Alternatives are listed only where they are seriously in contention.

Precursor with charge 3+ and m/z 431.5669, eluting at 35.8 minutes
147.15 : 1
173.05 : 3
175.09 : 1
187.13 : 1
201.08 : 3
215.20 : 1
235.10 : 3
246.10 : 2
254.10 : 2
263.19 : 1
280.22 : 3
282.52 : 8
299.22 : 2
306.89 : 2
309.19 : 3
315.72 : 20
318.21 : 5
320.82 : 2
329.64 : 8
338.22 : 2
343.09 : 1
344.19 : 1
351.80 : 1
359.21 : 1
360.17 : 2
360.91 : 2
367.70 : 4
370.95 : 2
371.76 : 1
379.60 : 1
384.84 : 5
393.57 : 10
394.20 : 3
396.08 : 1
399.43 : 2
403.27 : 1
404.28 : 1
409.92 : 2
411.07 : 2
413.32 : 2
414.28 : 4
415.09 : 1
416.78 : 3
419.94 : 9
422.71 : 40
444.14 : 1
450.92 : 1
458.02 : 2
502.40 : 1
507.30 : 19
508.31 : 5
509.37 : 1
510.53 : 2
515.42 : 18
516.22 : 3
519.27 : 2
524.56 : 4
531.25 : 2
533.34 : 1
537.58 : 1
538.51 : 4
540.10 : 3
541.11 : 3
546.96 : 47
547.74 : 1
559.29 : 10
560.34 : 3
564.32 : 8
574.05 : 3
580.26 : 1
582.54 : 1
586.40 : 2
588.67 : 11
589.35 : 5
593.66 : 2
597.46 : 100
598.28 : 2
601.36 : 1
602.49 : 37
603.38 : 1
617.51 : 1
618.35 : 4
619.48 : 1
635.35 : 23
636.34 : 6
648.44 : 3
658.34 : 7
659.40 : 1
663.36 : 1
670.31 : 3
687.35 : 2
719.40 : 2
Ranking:
#1 VTKDDVQNFVK (99%)
PTMs: none
Calculated monoisotopic mass: 1291.6772 Da
Precursor error: +1.3 ppm
Matched intensity: 52%
Bond coverage: 5 of 10
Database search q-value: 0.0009
Precursor neutral mass: 1291.679 Da
Assigned peaks: 173.05 = a_2, 201.08 = b_2, 280.22 = b_5^2, 318.21 = y_5^2, 329.64 = b_6^2, 367.70 = y_6^2, 393.57 = b_7^2, 507.30 = y_4, 508.31 = y_4+i, 515.42 = b_9-18^2, 546.96 = y_9^2, 559.29 = b_5, 560.34 = b_5+i, 597.46 = y_10^2, 618.35 = y_5-17, 619.48 = y_5-17+i, 635.35 = y_5, 636.34 = y_5+i, 658.34 = b_6, 659.40 = b_6+i

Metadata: Conditions of this sample: organism: groundwater microbial community; material: filtered groundwater biomass; setting: high-CO2 cold-water geyser groundwater; extract: SDS protein extract, in-gel tryptic digest. Digested with trypsin. Instrument: LTQ Orbitrap Elite, CID. Fragment tolerance: 0.5 m/z.